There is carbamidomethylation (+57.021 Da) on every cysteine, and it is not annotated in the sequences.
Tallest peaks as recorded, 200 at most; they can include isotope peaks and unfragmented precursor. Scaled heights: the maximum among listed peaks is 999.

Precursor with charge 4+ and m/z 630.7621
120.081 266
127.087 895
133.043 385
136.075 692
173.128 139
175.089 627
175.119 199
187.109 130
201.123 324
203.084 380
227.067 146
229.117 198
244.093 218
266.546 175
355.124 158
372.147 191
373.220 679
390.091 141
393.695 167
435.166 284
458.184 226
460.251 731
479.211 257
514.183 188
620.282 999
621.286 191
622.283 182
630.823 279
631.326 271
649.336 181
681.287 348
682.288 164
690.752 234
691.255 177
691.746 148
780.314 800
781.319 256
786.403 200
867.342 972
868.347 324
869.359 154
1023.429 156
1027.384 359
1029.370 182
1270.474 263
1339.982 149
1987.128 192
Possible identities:
#1 AMYSIDINDVQDQCSCCSPTR | near certain, 99%
Mods: only the fixed ones
Formula: C99H158N30O39S4
Share of listed intensity explained: 70%
Backbone bonds with an ion: 11 of 20
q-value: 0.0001
Source protein: von Willebrand factor (VWF, P04275)
Location: 2758-2778
Organism: Homo sapiens
Order not fixed by the main ion series: A1-M2, Y3-D6, I7-D9, V10-Q11, D12-Q13, P19-T20
Assignments:
620.28 → y5
867.34 → y7
780.31 → y6
460.25 → y4
136.08 → imm(Y)
373.22 → y3
175.09 → a2
133.04 → imm(C(cam))
203.08 → b2
1027.38 → y8
681.29 → b6
201.12 → int SI
868.35 → y7 isotope
435.17 → b4-H2O
1270.47 → y10
479.21 → int YSID
781.32 → y6 isotope
690.75 → y11-H2O++
244.09 → int QD
175.12 → y1
229.12 → int ID
621.29 → y5 isotope
514.18 → y8++
691.26 → y11-H2O++ isotope
682.29 → b6 isotope
1023.43 → b9
173.13 → int SI-CO

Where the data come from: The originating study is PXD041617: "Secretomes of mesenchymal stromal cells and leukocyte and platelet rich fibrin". Organism: Homo sapiens. Conditions of this sample: material: L-PRF conditioned medium; extract: conditioned medium, 3 kDa ultrafiltration. Protease for the digest: trypsin. The peptide ions were fragmented by HCD; the mass spectrometer was LTQ Orbitrap Elite.